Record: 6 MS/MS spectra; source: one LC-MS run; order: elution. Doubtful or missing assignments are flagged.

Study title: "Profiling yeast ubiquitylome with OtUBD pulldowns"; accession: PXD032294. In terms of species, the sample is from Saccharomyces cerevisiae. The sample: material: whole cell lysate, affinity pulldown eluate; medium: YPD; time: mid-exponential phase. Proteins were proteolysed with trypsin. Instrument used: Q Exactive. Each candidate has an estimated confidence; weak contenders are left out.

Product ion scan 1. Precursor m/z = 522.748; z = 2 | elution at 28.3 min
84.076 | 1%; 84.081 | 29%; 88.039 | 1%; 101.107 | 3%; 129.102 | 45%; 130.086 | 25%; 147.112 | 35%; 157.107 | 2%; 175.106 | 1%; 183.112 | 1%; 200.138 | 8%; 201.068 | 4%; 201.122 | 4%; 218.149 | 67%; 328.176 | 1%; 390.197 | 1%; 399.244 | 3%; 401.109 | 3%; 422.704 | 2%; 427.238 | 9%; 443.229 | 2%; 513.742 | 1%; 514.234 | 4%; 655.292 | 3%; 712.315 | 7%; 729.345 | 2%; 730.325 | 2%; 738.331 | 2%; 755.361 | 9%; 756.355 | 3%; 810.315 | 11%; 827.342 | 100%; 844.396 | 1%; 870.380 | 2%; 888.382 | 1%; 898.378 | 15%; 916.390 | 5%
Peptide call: no confident match

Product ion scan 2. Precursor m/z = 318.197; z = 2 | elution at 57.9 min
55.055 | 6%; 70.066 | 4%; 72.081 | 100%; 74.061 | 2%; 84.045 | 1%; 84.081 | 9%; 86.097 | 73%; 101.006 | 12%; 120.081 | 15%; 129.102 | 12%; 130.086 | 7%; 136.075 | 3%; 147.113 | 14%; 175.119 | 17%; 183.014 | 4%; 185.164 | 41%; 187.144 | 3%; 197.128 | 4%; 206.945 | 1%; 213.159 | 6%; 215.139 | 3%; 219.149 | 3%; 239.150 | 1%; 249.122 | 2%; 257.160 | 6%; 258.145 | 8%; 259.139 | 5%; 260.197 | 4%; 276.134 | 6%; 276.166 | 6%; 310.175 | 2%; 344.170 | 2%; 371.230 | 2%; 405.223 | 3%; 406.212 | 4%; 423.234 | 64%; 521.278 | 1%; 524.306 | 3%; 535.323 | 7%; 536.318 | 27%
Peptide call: not identified

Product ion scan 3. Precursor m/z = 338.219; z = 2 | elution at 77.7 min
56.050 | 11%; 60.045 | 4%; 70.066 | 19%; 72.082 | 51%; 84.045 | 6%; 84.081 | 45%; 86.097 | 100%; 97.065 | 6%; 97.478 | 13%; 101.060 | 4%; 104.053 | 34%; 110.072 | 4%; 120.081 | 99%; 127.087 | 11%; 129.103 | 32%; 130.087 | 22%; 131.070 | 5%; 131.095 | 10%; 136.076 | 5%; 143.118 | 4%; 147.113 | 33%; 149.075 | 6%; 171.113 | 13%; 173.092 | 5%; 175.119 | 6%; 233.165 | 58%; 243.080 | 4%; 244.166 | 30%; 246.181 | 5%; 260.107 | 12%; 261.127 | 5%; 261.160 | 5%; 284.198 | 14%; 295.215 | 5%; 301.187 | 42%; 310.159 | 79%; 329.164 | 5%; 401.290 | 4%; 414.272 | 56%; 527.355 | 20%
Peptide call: unidentified

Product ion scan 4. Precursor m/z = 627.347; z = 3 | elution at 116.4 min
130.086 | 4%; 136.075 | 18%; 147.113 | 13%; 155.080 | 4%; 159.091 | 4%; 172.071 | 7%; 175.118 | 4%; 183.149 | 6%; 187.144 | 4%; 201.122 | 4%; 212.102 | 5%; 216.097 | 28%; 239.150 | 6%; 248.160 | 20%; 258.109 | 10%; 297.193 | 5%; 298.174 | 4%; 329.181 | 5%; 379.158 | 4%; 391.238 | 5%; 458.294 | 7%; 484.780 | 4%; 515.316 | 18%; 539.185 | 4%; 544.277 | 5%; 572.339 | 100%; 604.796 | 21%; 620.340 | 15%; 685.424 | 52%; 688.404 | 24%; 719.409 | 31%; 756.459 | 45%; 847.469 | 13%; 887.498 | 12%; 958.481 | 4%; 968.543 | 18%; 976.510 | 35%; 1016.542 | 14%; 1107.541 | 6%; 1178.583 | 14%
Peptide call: no confident match

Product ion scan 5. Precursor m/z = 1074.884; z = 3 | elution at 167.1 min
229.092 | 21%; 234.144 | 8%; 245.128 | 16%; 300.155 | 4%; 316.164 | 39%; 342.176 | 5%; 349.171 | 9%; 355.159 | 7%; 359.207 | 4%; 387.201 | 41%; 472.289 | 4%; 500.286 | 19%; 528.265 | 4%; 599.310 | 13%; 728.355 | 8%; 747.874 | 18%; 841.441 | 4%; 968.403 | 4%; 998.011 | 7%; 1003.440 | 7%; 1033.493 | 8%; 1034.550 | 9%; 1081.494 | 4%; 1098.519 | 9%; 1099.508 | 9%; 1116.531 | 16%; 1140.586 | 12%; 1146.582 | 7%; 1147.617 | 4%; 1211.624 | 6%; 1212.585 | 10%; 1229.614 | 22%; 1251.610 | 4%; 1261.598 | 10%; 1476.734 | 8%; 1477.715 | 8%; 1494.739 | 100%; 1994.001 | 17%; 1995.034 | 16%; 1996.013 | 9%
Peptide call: no reliable match

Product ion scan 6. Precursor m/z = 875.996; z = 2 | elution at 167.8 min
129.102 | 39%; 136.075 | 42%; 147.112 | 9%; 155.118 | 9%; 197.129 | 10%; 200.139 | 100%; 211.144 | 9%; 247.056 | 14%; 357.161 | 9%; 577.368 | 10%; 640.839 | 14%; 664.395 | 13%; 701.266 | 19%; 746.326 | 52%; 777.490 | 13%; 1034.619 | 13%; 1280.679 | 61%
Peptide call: TLQKNQNFISFVLAK
Probability correct: 90%
Other possibilities: none found
Modified residues: none; Intensity explained: 62%; Organism: Saccharomyces cerevisiae
Marked peaks:
ion	m/z
y1-H2O	129.102
y1	147.112
b2-H2O	197.129
y2-H2O	200.139
y5	577.368
y11^2+	640.839
y6	664.395
y7	777.490
y11	1280.679